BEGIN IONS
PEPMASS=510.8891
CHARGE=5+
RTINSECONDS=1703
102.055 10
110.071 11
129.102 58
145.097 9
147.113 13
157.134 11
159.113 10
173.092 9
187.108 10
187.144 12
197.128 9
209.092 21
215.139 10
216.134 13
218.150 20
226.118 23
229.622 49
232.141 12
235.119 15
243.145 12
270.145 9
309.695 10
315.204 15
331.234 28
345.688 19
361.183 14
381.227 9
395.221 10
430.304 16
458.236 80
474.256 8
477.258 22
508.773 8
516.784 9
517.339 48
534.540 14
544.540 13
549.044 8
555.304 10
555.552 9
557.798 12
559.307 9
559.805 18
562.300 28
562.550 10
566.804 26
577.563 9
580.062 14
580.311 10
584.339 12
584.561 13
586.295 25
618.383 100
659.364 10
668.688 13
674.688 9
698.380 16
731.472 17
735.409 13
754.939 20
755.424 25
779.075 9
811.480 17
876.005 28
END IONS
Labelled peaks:
- y2 +GR, 232.141
- y3 +E, 361.183
- y4 +P, 458.236
- y4^2+, 229.622
- y6 +GA, 586.295
- y14^2+, 735.409
- b2 +SK, 216.134
- b3 +V, 315.204
- b14^2+, 754.939
- b15^2+ +I, 811.480
- b16^2+ +E, 876.005
- b16^3+, 584.339
- GAP internal, 226.118
- imm E, 102.055
ID: SKVPLKDELAKGEIIELTGAPEGR (confidence 0.90)
Mods: none
Molecular formula: C112H192N30O37
Calculated monoisotopic mass: 2549.4065 Da
Error: +1.0 ppm
Intensity explained: 29%
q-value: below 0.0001
Protein's organism: Akkermansia muciniphila
Precursor neutral mass: 2549.409 Da
Residues the ladder does not order: S1-K2, P4-A10, K11-I14, L17-T18, G19-A20, G23-R24

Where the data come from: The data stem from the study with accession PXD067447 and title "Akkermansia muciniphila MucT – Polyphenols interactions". Derived from Akkermansia muciniphila ATCC BAA-835. Protease: trypsin. The measurements used Orbitrap Exploris 480 as the mass spectrometer and HCD for fragmentation.